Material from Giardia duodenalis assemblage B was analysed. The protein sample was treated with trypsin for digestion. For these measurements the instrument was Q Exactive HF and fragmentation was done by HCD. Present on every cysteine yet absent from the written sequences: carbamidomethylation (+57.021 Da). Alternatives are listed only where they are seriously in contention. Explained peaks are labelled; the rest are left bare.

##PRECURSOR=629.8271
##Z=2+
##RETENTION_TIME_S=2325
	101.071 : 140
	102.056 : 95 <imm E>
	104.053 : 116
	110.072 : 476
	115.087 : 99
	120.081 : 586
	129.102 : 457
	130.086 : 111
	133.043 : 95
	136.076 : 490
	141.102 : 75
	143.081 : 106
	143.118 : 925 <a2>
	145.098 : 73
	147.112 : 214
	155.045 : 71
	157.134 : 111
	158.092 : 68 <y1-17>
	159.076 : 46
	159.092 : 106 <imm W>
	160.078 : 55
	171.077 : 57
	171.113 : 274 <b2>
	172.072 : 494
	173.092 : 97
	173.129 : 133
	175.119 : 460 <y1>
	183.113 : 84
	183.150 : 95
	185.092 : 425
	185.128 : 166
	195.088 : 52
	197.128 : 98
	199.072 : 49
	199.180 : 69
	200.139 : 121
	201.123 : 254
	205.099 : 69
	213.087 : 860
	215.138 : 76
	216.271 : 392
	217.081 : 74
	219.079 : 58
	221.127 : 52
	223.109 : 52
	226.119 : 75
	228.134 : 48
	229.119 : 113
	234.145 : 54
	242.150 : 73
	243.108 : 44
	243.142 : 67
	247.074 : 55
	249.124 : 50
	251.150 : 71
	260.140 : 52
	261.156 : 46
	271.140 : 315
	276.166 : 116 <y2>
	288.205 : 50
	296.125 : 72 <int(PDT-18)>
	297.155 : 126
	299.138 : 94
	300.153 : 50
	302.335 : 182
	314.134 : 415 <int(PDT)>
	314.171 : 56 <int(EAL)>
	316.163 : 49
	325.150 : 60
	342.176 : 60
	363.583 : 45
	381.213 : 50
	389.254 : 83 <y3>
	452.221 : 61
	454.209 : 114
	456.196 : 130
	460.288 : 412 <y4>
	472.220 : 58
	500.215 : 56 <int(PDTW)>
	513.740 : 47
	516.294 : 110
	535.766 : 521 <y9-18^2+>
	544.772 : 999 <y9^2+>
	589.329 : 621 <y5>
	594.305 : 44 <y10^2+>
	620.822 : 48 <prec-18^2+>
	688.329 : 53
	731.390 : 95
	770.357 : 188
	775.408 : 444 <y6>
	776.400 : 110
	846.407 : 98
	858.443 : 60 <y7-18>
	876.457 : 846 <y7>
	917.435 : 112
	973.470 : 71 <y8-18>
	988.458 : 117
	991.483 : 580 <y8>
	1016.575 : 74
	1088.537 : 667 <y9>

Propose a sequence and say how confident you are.
AVPDTWEALTR
Assignment confidence: confident

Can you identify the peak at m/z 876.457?
The peak at m/z 876.457 is y7: the last 7 residues (TWEALTR), charge 1+.